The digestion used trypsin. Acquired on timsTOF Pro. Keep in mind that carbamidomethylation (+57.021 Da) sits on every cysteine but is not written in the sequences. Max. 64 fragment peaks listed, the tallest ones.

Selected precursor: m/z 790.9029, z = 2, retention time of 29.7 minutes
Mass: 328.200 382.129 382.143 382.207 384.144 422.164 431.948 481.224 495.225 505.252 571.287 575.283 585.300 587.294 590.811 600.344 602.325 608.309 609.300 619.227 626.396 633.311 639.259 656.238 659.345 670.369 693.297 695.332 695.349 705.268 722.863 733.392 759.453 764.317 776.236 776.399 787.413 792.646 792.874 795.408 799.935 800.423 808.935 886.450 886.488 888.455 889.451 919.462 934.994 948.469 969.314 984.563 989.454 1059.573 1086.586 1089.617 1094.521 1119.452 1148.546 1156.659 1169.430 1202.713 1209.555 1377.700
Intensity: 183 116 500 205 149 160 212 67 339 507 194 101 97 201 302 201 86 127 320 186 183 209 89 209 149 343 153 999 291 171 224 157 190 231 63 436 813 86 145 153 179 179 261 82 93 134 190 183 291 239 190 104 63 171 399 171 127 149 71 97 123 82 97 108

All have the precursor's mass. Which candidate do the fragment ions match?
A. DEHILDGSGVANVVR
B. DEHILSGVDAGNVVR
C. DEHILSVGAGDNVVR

C fits best.

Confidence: very strong
Identified fragments: 382.129 [b3]; 495.225 [b4]; 585.300 [y5-17]; 600.344 [y12^2]; 602.325 [y5]; 608.309 [b5]; 659.345 [y6]; 695.332 [b6]; 733.392 [y14^2]; 776.399 [b7-18]; 787.413 [y8]; 886.488 [y9]; 1086.586 [y11]; 1094.521 [b11]